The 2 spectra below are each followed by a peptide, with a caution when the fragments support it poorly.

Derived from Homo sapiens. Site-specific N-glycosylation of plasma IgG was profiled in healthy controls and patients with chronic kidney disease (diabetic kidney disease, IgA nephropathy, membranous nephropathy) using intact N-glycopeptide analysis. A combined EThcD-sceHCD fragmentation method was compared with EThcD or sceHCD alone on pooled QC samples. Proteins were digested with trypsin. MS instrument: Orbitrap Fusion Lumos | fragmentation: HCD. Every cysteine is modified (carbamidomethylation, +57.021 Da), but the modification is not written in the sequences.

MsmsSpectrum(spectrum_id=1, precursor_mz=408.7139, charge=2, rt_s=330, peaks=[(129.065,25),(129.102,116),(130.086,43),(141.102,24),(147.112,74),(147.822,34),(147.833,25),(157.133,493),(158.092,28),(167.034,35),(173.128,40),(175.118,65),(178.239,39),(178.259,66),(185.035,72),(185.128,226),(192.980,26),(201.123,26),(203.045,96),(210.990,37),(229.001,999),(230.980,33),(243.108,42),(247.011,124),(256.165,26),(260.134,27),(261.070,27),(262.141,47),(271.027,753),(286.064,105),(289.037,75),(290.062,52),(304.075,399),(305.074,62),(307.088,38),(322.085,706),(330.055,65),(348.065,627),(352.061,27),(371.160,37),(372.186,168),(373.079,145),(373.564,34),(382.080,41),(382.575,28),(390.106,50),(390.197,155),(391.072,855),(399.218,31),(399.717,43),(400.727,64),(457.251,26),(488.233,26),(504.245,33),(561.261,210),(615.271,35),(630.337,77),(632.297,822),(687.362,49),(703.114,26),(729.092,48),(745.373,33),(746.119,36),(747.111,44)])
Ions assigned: 147.11: y1+ +K | 262.14: y2+ +D | 390.20: y3+ +Q | 504.25: y4+ +N | 561.26: y5+ +G | 632.30: y6+ +A | 185.13: b2+ +AL | 256.17: b3+ +A | 129.10: y1-H2O+ | 130.09: y1-NH3+ | 372.19: y3-H2O+ | 615.27: y6-NH3+ | 157.13: a2+ | 243.11: int(AGN)
Putative IDs:
1. ALAGNQDK | 99%
Modifications: none
Error: -0.6 ppm
Explained intensity: 28%
Organism: Homo sapiens

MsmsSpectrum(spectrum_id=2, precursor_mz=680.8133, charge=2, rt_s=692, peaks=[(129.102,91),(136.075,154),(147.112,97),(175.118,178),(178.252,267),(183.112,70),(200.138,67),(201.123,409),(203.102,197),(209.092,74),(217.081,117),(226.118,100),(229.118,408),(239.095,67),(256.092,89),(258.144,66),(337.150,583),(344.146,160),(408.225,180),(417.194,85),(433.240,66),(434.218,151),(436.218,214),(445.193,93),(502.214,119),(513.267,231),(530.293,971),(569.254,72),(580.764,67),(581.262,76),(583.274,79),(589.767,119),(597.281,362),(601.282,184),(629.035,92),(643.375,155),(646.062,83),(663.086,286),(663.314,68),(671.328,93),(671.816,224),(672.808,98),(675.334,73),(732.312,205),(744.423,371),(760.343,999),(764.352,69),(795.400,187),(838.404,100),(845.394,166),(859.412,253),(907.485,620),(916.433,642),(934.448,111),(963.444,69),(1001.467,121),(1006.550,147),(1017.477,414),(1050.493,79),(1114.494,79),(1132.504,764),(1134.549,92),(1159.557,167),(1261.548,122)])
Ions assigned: -
Putative IDs: unassigned